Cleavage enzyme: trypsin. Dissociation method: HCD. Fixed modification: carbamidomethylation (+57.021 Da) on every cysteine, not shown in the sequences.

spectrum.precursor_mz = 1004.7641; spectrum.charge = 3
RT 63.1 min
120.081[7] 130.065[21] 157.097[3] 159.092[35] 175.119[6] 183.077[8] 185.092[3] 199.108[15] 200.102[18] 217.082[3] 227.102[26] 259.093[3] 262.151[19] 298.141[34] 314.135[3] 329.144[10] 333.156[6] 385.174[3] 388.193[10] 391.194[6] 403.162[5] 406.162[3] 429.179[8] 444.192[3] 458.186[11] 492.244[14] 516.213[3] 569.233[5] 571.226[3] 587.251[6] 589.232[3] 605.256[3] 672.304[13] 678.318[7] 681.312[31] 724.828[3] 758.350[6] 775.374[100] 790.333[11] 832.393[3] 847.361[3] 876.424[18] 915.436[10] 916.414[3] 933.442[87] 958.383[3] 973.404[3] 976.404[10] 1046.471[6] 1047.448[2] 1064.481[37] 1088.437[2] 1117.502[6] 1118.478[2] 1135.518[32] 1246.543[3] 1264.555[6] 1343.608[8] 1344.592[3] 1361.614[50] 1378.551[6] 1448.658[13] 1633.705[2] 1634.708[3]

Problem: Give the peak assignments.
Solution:
  175.12 y1 +R
  262.15 y2 +S
  391.19 y3 +E
  492.24 y4 +T
  678.32 y5 +W
  775.37 y6 +P
  388.19 y6(2+)
  876.42 y7 +T
  933.44 y8 +G
  1064.48 y9 +M
  1135.52 y10 +A
  1264.56 y11 +E
  1361.61 y12 +P
  681.31 y12(2+)
  1448.66 y13 +S
  724.83 y13(2+)
  1634.71 y14 +W
  200.10 b2 +AQ
  329.14 b3 +E
  458.19 b4 +E
  605.26 b5 +F
  790.33 b7 +GQ
  847.36 b8 +G
  976.40 b9 +E
  1378.55 b12 +WSE
  758.35 y6-NH3
  915.44 y8-H2O
  916.41 y8-NH3
  1046.47 y9-H2O
  1047.45 y9-NH3
  1117.50 y10-H2O
  1118.48 y10-NH3
  1246.54 y11-H2O
  1343.61 y12-H2O
  1344.59 y12-NH3
  672.30 y12-H2O(2+)
  183.08 b2-NH3
  587.25 b5-H2O
  958.38 b9-H2O
  157.10 int(SP-CO)
  185.09 int(SP)
  199.11 int(TP)
  217.08 int(SE)
  227.10 int(PE)
  259.09 int(EE)
  298.14 int(PEA)
  314.14 int(SPE)
  333.16 int(FGQ)
  385.17 int(SPEA)
  403.16 int(EWS)
  406.16 int(EEF)
  429.18 int(PEAM)
  120.08 immonium F
  159.09 immonium W

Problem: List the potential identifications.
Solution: AQEEFGQGEWSEWSPEAMGTPWTESR
Certainty: 99%
Alternative assignments: nothing close

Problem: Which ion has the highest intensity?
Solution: m/z 775.374, ion y6, the last 6 residues (PWTESR), charge 1+.

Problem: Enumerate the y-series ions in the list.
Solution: y1, y2, y3, y4, y5, y6, y7, y8, y9, y10, y11, y12, y13 and y14.

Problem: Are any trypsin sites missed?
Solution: None.